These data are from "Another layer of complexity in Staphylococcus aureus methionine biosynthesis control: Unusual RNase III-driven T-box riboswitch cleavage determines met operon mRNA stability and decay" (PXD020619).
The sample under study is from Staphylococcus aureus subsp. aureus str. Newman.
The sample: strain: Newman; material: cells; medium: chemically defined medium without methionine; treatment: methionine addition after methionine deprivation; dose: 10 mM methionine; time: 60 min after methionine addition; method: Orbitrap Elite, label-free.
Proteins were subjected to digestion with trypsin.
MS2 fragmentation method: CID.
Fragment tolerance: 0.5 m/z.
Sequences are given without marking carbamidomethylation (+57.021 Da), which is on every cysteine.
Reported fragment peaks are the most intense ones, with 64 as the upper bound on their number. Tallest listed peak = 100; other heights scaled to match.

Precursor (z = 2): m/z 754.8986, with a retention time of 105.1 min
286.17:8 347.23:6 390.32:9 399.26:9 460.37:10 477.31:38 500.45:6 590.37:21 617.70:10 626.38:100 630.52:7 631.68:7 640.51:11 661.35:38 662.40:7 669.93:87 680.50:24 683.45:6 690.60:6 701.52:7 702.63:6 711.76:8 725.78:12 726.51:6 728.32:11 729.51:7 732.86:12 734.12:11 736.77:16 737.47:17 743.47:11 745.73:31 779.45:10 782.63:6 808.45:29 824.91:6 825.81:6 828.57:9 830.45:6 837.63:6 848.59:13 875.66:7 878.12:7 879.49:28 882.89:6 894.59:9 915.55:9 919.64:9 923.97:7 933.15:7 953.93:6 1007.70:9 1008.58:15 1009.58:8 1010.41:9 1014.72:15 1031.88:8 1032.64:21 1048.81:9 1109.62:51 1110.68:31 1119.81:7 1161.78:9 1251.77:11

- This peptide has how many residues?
  Residue count: 15.

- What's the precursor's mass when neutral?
  (m/z − 1.00728) × 2 = 1507.783 Da.

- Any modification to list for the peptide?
  Negative.

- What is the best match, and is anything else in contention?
  GISPFQAFAISAGSR (99%)

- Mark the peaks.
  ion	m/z
y4	390.32
y5	477.31
y6	590.37
y12 2+	626.38
b6	630.52
y7	661.35
y7 isotope	662.40
y13 2+	669.93
b7-H2O	683.45
b7	701.52
y14 2+	726.51
p-H2O 2+	745.73
y8	808.45
b8-H2O	830.45
b8	848.59
y9	879.49
b9	919.64
y10	1007.70
b10	1032.64
y12	1251.77

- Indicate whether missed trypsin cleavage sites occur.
  No, none.

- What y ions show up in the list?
  y4, y5, y6, y7, y8, y9, y10, y12, y13 and y14.